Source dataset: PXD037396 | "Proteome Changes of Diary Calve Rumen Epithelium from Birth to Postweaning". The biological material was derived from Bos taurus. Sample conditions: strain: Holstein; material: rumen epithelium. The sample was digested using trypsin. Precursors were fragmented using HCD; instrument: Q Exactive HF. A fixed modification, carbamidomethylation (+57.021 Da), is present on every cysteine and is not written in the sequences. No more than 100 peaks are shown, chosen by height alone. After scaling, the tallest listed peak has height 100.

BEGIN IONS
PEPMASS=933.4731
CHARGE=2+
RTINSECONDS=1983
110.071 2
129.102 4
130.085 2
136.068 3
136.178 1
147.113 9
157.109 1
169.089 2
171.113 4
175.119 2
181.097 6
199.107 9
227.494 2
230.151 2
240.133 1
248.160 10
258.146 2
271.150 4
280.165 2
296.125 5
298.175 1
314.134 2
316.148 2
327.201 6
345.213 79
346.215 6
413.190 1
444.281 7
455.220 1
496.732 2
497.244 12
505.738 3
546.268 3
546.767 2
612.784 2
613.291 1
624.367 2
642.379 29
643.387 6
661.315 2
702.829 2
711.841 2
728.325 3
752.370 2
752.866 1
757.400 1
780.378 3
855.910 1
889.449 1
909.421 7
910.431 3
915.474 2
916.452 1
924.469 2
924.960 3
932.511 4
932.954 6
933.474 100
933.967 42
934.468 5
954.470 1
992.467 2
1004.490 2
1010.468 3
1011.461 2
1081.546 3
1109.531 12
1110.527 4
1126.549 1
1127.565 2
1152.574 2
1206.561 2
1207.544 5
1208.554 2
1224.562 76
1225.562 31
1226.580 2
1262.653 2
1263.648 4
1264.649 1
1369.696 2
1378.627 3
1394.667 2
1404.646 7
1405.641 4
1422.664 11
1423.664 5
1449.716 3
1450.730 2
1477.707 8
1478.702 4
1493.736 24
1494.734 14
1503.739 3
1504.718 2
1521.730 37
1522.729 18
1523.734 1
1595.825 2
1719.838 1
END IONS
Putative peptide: RNPEPWETVDPTVPTK - secure
Modifications: none; Molecular formula: C83H128N22O27; Theoretical neutral mass: 1864.9319 Da; Share of listed intensity explained: 84%; Backbone bonds with an ion: 12 of 15; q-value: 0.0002; Order not fixed by the main ion series: R1-N2, P3-E4, P5-W6
Fragment annotation: y1-18 (129.102) | y1-17 (130.085) | y1 (147.113) | int PT-28 (171.113) | int PT-18 (181.097) | int PT (199.107) | y2-18 (230.151) | y2 (248.160) | b2 (271.150) | int PTV-18 (280.165) | int DPT-18 (296.125) | int PTV (298.175) | int DPT (314.134) | int TVD (316.148) | y3-18 (327.201) | y3 (345.213) | y3 iso1 (346.215) | y4 (444.281) | b8-18(2+) (496.732) | b4 (497.244) | b8(2+) (505.738) | b9-18(2+) (546.268) | b9-18(2+) iso1 (546.767) | b10(2+) (612.784) | b10(2+) iso1 (613.291) | y6-18 (624.367) | y6 (642.379) | y6 iso1 (643.387) | b11(2+) (661.315) | b12-18(2+) (702.829) | b12(2+) (711.841) | int PWETVD (728.325) | b13-18(2+) (752.370) | b13-18(2+) iso1 (752.866) | y7 (757.400) | b6 (780.378) | b7 (909.421) | b7 iso1 (910.431) | precursor-18(2+) (924.469) | precursor-17(2+) (924.960) | precursor(2+) (933.474) | b8-18 (992.467) | b8 (1010.468) | a9 (1081.546) | b9 (1109.531) | b9 iso1 (1110.527) | b10-18 (1206.561) | b10-17 (1207.544) | b10-17 iso1 (1208.554) | b10 (1224.562) | b10 iso1 (1225.562) | y12 (1369.696) | a12 (1394.667) | b12-18 (1404.646) | b12-18 iso1 (1405.641) | b12 (1422.664) | b12 iso1 (1423.664) | a13 (1493.736) | a13 iso1 (1494.734) | b13-18 (1503.739) | b13-17 (1504.718) | b13 (1521.730) | b13 iso1 (1522.729) | b13 iso2 (1523.734) | b15 (1719.838)